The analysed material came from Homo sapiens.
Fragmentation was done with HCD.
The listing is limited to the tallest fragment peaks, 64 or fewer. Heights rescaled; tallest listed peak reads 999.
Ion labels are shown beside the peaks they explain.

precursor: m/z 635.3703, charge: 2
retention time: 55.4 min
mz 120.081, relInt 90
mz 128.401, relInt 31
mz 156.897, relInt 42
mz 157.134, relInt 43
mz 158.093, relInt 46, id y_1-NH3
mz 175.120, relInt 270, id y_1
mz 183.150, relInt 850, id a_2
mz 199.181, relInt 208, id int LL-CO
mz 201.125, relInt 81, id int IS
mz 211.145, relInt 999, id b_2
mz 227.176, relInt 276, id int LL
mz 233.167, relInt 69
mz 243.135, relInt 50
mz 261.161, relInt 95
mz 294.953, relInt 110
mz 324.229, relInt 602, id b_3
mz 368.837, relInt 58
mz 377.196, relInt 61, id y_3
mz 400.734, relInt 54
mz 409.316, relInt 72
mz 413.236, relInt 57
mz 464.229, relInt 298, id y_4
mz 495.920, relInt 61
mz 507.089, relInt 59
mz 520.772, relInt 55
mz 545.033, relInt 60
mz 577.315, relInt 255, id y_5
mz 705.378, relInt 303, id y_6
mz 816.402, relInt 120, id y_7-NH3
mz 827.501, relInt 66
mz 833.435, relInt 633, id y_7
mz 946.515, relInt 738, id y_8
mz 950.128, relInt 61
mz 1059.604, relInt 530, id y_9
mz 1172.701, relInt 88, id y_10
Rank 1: PLLLQQISAMR
P(correct): 99%
Elemental formula: C56H100N16O15S | Calculated mass: 1268.7275 Da | Bond coverage: 9 of 10 | Protein: Dynactin subunit 1 (DCTN1, Q14203) | Measured neutral mass: 1268.726 Da